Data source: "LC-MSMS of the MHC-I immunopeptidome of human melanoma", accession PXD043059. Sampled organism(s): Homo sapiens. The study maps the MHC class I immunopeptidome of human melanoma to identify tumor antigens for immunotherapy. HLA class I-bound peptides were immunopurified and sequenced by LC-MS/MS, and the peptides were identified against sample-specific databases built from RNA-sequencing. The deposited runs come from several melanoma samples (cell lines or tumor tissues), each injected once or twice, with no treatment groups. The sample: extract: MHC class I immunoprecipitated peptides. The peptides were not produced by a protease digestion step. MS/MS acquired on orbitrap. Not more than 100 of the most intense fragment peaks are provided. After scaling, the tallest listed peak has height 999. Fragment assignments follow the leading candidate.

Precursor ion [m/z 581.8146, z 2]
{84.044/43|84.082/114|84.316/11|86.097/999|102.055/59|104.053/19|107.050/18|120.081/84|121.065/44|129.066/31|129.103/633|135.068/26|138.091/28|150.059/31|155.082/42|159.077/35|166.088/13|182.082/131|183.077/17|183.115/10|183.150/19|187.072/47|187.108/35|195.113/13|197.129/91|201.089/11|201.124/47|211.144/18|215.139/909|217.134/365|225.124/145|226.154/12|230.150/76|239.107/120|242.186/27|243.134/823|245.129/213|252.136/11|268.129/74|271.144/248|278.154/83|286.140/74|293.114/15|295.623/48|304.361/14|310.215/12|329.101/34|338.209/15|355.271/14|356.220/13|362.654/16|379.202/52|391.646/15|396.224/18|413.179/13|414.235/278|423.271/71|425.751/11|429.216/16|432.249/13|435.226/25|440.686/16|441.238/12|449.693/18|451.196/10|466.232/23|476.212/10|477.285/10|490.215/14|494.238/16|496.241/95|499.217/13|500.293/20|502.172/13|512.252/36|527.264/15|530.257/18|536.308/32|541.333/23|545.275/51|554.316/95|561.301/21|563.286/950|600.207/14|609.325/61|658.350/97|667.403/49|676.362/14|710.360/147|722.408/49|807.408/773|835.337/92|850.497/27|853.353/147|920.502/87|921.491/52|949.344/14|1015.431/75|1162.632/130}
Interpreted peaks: 86.10: imm(L/I); 563.29: y5; 215.14: a2; 243.13: b2; 807.41: y7; 217.13: internal PF-CO; 414.24: internal PSTK; 245.13: internal PF; 710.36: y6; 225.12: b2-H2O; 84.08: imm(K-NH3); 920.50: y8; 120.08: imm(F); 278.15: y2; 230.15: internal TK; 286.14: internal PST; 268.13: internal PST-H2O; 102.06: a1; 379.20: y3; 545.28: y5-H2O; 84.04: imm(E-H2O); 150.06: y1; 466.23: y4; 104.05: imm(M); 183.15: internal IP-CO; 211.14: internal IP; 429.22: internal PFPS; 338.21: b3-H2O; 356.22: b3
Peptide candidates:
* EIIPFPSTKM: confident
Formula: C54H87N11O15S
Error: +3.7 ppm
Share of listed intensity explained: 66%
Cleavages seen: 8 of 9
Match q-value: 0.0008
From protein: Tyrosyl-DNA phosphodiesterase 2 (TDP2, O95551)
Location: 195-204
Precursor neutral mass: 1161.615 Da
Order not shown by the fragments: E1-I2